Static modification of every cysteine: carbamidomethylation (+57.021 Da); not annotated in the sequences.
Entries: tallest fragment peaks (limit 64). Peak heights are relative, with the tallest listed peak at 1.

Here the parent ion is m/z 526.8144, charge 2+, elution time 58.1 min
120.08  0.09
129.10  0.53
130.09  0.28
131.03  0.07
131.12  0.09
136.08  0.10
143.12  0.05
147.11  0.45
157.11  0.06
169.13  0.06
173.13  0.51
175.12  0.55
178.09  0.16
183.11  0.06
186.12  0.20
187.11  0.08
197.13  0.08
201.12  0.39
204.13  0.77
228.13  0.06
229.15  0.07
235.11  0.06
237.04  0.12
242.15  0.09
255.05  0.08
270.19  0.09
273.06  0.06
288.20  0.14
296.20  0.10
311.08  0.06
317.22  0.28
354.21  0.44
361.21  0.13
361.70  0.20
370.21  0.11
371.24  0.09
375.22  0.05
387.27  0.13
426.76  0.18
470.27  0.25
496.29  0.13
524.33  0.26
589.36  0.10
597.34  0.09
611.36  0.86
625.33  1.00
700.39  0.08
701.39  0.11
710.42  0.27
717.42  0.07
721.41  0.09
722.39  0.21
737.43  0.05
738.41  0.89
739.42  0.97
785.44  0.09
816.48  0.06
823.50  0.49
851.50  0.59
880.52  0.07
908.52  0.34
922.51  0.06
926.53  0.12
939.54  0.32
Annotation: 175.12 [y1] | 288.20 [y2] | 387.27 [y3] | 524.33 [y4] | 611.36 [y5] | 739.42 [y6] | 370.21 [y6++] | 426.76 [y7++] | 939.54 [y8] | 470.27 [y8++] | 201.12 [b2] | 157.11 [y1-H2O] | 270.19 [y2-H2O] | 721.41 [y6-H2O] | 722.39 [y6-NH3] | 361.21 [y6-H2O++] | 361.70 [y6-NH3++] | 922.51 [y8-NH3] | 183.11 [b2-H2O] | 296.20 [b3-H2O] | 173.13 [a2]
Rank 1: LSIQSHVIR
Certainty: 0.99
PTMs: none
Error: +0.4 ppm
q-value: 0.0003
Protein: Pyridoxal kinase (PDXK, O00764)
Residues: 8-16
Protein's organism: Homo sapiens
Neutral mass: 1051.614 Da
Specificity: one end was not made by the enzyme
Residues the ladder does not order: none

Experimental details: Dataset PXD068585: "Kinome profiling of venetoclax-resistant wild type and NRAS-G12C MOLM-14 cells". Source species: Homo sapiens. Conditions of this sample: strain: MOLM-14; material: cells; genotype: NRAS G12C; extract: multiplexed kinase inhibitor bead enrichment. The enzyme used for digestion was trypsin. Instrument = Q Exactive HF; fragmentation = HCD.